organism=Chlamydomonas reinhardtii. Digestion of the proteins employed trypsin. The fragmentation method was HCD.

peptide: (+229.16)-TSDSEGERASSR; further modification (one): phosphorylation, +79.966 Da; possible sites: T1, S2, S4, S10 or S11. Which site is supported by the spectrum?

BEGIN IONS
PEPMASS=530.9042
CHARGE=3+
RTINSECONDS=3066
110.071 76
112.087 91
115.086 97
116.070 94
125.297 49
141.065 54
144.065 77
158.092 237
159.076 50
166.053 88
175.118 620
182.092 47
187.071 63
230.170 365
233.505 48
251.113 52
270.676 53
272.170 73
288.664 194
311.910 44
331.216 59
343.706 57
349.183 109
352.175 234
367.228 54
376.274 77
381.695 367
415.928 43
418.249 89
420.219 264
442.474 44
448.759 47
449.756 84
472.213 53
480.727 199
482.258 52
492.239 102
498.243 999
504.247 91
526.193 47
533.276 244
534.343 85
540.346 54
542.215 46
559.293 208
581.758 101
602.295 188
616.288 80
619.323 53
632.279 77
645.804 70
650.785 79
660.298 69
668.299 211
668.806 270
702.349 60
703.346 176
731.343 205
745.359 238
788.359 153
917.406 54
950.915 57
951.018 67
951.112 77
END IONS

Site = S4; peptide = (+229.16)-TSDS(+79.97)EGERASSR. b2 at 418.249 and b3 at 533.276 can be matched with the modification on S4, but not with it on S2. Fits S4, not T1: b1 at 331.216, b2 at 418.249 and b3 at 533.276. Agreement with y5 2+ at 288.664, y7 2+ at 381.695 and y4 at 420.219 is found for S4 but not for S10.

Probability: 99%
Ions assigned: {"y1 +R": 175.118, "y3 +SS": 349.183, "y4 +A": 420.219, "y5 2+ +R": 288.664, "y7 2+ +GE": 381.695, "b1 +(+229.16)-T": 331.216, "b2 +S": 418.249, "b3 +D": 533.276, "y1-NH3": 158.092, "y5-NH3": 559.293, "y7-NH3": 745.359, "y9-H3PO4 2+": 480.727, "y11-H3PO4 2+": 581.758, "b4-H3PO4": 602.295, "b5-H3PO4": 731.343, "b6-H3PO4": 788.359, "b7-H3PO4": 917.406, "b10-H3PO4 2+": 616.288, "prec-H3PO4 3+": 498.243, "AS-H2O internal": 141.065, "AS internal": 159.076, "EG internal": 187.071, "EGER internal": 472.213, "immonium R-NH3": 112.087, "cleaved tag": 230.170}